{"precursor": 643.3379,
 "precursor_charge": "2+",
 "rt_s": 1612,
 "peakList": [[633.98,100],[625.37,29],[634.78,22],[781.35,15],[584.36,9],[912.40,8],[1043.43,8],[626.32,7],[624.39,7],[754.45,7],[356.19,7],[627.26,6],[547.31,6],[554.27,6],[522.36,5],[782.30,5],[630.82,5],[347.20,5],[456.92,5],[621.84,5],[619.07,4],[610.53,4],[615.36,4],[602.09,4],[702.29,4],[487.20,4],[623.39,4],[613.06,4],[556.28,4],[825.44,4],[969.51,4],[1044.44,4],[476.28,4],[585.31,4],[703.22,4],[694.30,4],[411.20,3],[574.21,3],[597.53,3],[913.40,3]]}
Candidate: AAASC(+57.02)ALGPAVAAR
Estimated confidence: 90%
Monoisotopic mass: 1284.6609 Da
Measured neutral mass: 1284.661 Da
Peak annotations: 487.20 -> y5, 584.36 -> y6, 585.31 -> y6 isotope, 624.39 -> y7-NH3, 633.98 -> precursor-H2O²⁺, 702.29 -> b8, 754.45 -> y8, 781.35 -> b9-H2O, 782.30 -> b9-H2O isotope, 825.44 -> y9, 969.51 -> b11

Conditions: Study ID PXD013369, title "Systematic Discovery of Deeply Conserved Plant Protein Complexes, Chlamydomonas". Sample organism: Chlamydomonas reinhardtii. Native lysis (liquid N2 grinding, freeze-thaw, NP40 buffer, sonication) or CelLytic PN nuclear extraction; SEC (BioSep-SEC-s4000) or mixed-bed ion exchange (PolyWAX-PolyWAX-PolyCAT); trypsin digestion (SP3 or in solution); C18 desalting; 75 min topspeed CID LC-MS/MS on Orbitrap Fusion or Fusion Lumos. Sample conditions: run type: fraction series; material: whole cells; fraction: 50. Cleaved with trypsin. Fragmentation technique: CID. The fragment scans are low resolution (about ±0.5 m/z).